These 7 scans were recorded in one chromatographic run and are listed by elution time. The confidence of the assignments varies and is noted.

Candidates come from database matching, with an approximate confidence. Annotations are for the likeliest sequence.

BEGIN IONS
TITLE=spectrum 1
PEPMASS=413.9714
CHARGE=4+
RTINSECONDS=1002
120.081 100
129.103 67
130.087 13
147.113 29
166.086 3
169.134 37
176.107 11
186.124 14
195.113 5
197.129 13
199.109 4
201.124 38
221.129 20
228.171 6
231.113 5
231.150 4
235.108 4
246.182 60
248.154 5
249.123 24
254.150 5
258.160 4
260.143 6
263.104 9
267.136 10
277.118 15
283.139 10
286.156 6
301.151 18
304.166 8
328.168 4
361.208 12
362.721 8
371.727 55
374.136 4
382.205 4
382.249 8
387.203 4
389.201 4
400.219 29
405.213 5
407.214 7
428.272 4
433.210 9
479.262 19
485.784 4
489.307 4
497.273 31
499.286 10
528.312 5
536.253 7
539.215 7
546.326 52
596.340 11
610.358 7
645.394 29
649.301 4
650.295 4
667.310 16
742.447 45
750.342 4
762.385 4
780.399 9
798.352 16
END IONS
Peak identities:
120.081,immonium F
129.103,y1-H2O
246.182,y2
371.727,y7++
546.326,y5
742.447,y7
169.134,PV-CO internal
497.273,PVGKD internal
147.113,y1
400.219,VGKD internal
645.394,y6
301.151,GKD internal
186.124,GK internal
197.129,PV internal
130.087,y1-NH3
361.208,y3
596.340,PVGKDV internal
263.104,b2
362.721,y7-H2O++
228.171,y2-H2O
248.154,y7+++
254.150,PVG internal
528.312,y5-H2O
428.272,y8++
489.307,y4
235.108,a2
485.784,y9++
Shortlist: {"FDFDRDLPVGKDVK picked at isotope +2": "high"}
Mods: none; Elemental formula: C75H115N19O23; Explained intensity: 67%

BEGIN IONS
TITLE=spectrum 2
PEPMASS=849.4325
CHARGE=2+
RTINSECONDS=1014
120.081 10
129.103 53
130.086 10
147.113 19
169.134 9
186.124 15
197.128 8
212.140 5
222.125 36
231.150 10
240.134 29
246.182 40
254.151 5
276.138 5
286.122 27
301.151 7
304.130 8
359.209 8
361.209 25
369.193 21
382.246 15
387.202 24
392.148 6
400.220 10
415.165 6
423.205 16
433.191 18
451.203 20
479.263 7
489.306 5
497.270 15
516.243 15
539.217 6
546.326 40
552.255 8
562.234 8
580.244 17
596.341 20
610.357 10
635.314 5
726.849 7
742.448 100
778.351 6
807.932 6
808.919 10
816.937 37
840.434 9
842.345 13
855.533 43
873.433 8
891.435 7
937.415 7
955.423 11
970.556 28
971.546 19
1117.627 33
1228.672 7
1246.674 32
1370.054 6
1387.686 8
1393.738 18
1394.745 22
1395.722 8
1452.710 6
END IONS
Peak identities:
742.448,y7
129.103,y1-H2O
246.182,y2
546.326,y5
240.134,b2-CH4SO
286.122,b2-H2O
361.209,y3
387.202,b3-CH4SO
1394.745,y12
451.203,b3
596.341,PVGKDV internal
147.113,y1
433.191,b3-H2O
423.205,a3
497.270,PVGKD internal
382.246,KPVG internal
120.081,immonium F
130.086,y1-NH3
400.220,VGKD internal
840.434,prec-H2O++
304.130,b2
726.849,b12++
301.151,GKD internal
489.306,y4
254.151,PVG internal
276.138,a2
Shortlist: {"(+27.99)-M(+15.99)KFDFDKPVGKDVK": "fairly high"}
Mods: formylation on the N-terminus and oxidation on M1; Elemental formula: C77H120N18O23S; Precursor error: +0.6 ppm; Explained intensity: 52%

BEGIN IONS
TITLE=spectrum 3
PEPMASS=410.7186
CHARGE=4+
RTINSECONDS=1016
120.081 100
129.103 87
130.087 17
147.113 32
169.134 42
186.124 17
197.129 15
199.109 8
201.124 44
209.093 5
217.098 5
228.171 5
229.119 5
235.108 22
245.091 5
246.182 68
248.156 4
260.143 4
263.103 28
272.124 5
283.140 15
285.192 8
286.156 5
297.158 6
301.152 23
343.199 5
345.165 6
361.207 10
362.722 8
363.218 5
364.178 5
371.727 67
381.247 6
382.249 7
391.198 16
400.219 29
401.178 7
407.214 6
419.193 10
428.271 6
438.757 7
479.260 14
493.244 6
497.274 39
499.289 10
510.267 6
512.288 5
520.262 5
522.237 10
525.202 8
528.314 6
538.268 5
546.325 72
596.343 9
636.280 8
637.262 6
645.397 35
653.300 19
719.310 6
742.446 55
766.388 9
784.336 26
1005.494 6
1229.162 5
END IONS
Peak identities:
120.081,immonium F
129.103,y1-H2O
546.325,y5
246.182,y2
371.727,y7++
742.446,y7
169.134,PV-CO internal
497.274,PVGKD internal
645.397,y6
147.113,y1
400.219,VGKD internal
263.103,FD internal
784.336,b6
301.152,GKD internal
235.108,FD-CO internal
653.300,b5
186.124,GK internal
130.087,y1-NH3
391.198,b3
197.129,PV internal
361.207,y3
596.343,PVGKDV internal
525.202,FDFD internal
362.722,y7-H2O++
285.192,VGK internal
382.249,PVGK internal
428.271,y8++
528.314,y5-H2O
538.268,b4
228.171,y2-H2O
520.262,b4-H2O
363.218,y7-NH3++
343.199,y3-H2O
248.156,y7+++
Shortlist: {"KFDFDMLPVGKDVK picked at isotope +1": "medium", "MKFDFDLPVGKDVK picked at isotope +1": "very low"}
More than one peptide fits the precursor and some of the fragments.

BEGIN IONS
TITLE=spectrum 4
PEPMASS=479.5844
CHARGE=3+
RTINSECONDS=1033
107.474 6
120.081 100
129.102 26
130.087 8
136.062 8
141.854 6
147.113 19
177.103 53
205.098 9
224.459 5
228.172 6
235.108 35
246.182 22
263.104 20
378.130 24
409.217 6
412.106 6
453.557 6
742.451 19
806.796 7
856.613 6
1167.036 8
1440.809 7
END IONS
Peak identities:
120.081,immonium F
235.108,a2
129.102,y1-H2O
378.130,DFD internal
246.182,y2
263.104,b2
742.451,y7
147.113,y1
130.087,y1-NH3
228.172,y2-H2O
Shortlist: {"FDFDGLPVGKDVK": "fairly high"}
Mods: none; Elemental formula: C67H101N15O20; Precursor error: -2.3 ppm; Explained intensity: 68%

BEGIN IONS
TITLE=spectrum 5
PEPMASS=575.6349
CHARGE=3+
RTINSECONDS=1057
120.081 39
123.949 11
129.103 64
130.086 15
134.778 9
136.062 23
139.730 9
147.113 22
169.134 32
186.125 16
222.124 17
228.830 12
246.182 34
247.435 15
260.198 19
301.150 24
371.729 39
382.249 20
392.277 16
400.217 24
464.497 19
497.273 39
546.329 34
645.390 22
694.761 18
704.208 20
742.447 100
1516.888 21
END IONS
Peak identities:
742.447,y7
129.103,y1-H2O
120.081,immonium F
497.273,PVGKD internal
371.729,y7++
246.182,y2
546.329,y5
400.217,VGKD internal
301.150,GKD internal
147.113,y1
645.390,y6
382.249,PVGK internal
186.125,GK internal
130.086,y1-NH3
Shortlist: {"KFDFDTDLPVGKDVK picked at isotope +1": "fairly high"}
Mods: none; Elemental formula: C79H122N18O25; Explained intensity: 67%

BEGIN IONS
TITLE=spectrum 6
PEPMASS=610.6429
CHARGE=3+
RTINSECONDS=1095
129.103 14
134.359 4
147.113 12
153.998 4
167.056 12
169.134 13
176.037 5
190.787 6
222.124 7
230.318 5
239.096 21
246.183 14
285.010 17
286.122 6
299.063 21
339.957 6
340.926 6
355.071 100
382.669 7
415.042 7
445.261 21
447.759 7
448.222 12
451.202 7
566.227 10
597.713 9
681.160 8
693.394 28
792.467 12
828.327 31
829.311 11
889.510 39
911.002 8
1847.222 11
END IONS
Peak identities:
828.327,b6
246.183,y2
129.103,y1-H2O
147.113,y1
566.227,b4
451.202,b3
286.122,b2-H2O
176.037,b1
Shortlist: {"(+27.99)-M(+15.99)KFDFDFLPVGKDVK": "very low"}

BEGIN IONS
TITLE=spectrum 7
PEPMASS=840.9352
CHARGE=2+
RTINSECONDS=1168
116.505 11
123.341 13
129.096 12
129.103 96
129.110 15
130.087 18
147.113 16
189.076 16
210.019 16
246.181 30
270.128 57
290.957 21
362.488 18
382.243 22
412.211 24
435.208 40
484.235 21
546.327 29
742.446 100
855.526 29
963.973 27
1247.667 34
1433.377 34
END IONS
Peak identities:
742.446,y7
129.103,y1-H2O
246.181,y2
546.327,y5
855.526,y8
382.243,PVGK internal
130.087,y1-NH3
147.113,y1
Shortlist: {"KFDFDGDLPVGKDVK picked at isotope +1": "fairly high"}
Mods: none; Elemental formula: C77H118N18O24; Explained intensity: 49%

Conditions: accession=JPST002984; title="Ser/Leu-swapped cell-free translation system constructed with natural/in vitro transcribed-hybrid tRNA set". Peptides translated from model mRNAs (M2/M3 with CU(U/C) or UC(U/C) codons) in an E. coli reconstituted cell-free translation system were analysed by LC-MS to assess amino acid misincorporation under a Ser/Leu-swapped genetic code. Sample conditions: organism: none (cell-free translation system, Escherichia coli components); material: cell-free translation products (peptides). The proteins had been digested by trypsin. Fragmentation by HCD; spectra measured on Q Exactive.